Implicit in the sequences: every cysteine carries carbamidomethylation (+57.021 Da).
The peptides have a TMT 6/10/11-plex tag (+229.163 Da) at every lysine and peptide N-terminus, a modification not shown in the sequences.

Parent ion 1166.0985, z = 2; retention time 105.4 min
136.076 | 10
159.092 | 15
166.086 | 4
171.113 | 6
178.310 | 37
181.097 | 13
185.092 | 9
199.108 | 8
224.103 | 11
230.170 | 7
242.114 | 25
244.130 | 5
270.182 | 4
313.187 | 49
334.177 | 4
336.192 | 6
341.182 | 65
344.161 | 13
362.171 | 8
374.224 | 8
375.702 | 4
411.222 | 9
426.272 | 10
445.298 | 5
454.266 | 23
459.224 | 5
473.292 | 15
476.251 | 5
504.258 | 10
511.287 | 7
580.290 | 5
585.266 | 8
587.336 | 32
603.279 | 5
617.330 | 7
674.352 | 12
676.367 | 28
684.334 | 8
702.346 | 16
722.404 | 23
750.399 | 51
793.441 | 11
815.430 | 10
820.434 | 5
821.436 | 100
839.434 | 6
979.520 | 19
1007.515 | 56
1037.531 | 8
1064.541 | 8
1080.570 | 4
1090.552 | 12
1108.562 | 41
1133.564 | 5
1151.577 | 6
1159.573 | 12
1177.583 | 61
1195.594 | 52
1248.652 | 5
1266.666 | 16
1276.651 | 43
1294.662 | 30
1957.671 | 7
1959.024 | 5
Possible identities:
- GSVNYAWTSVPTYPSGVIGF: 0.99
Modifications: only the fixed ones
Precursor mass error: +1.7 ppm
Share of listed intensity explained: 78%
Precursor neutral mass: 2330.182 Da
Specificity: one end was not made by the enzyme
Residues the ladder does not order: G1-S2, P11-T12, P14-V17, I18-G19
Identified fragments: 136.08 = imm(Y), 159.09 = imm(W), 166.09 = y1, 171.11 = IG internal, 181.10 = PT-H2O internal, 185.09 = PS internal, 199.11 = PT internal, 224.10 = PSG-H2O internal, 230.17 = whole tag, 242.11 = PSG internal, 244.13 = SGV internal, 270.18 = GVI internal, 336.19 = y3, 341.18 = PSGV internal, 344.16 = PTY-H2O internal, 362.17 = PTY internal, 374.22 = b2, 445.30 = a3, 454.27 = PSGVI internal, 459.22 = PTYP internal, 473.29 = b3, 511.29 = PSGVIG internal, 587.34 = b4, 603.28 = PTYPSG internal, 676.37 = y7, 722.40 = a5, 750.40 = b5, 793.44 = a6, 821.44 = b6, 839.43 = y8, 979.52 = a7, 1007.52 = b7, 1037.53 = y10, 1080.57 = a8, 1090.55 = b8-H2O, 1108.56 = b8, 1177.58 = b9-H2O, 1195.59 = b9, 1266.67 = a10, 1276.65 = b10-H2O, 1294.66 = b10

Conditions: This sample is of Arabidopsis thaliana origin. Recorded for this sample: strain: Col-4; material: seedlings; genotype: wild type; medium: half-strength Murashige and Skoog, 1% sucrose, agar; fraction: 5. Digestion of the proteins employed trypsin. Data were collected with HCD fragmentation on Orbitrap Fusion Lumos.